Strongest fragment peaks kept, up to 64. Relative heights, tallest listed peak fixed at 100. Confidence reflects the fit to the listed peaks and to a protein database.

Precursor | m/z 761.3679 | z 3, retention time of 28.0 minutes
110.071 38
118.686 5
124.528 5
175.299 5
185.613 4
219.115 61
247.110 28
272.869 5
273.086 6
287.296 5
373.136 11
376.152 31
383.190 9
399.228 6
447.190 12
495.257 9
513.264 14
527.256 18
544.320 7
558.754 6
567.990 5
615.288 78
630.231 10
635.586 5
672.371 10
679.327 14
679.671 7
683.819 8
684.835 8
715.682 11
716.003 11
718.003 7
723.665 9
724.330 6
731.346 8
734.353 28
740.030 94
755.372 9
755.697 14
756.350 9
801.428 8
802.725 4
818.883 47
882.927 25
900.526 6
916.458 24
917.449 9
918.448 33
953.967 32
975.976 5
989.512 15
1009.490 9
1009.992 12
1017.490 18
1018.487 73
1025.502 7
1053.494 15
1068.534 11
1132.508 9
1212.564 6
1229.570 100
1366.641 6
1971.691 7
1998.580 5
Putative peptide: M(ox)VEAAKGAAAHPDSEEQQQRL
Reliability: near certain, 99%
Modifications: oxidation on M1; Chemical formula: C93H152N30O35S; Mass error: +2.7 ppm; Source protein: Talin-1 (TLN1, Q9Y490); Taxon: Homo sapiens; Observed mass: 2281.082 Da
Annotation:
- 544.320: y4
- 672.371: y5
- 801.428: y6
- 1017.490: y8
- 1132.508: y9
- 1229.570: y10
- 615.288: y10++
- 1366.641: y11
- 683.819: y11++
- 818.883: y15++
- 882.927: y16++
- 918.448: y17++
- 953.967: y18++
- 1018.487: y19++
- 679.327: y19+++
- 247.110: b2
- 376.152: b3
- 447.190: b4
- 916.458: b10
- 1053.494: b11
- 527.256: b11++
- 399.228: y3-NH3
- 1212.564: y10-NH3
- 1009.490: y19-H2O++
- 1009.992: y19-NH3++
- 383.190: b4-CH4SO
- 989.512: b11-CH4SO
- 219.115: a2
- 740.030: parent-CH4SO+++
- 755.372: parent-H2O+++
- 755.697: parent-NH3+++
- 110.071: Imm-H

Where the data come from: The sample analysed here came from Homo sapiens. For these spectra the fragmentation method was HCD.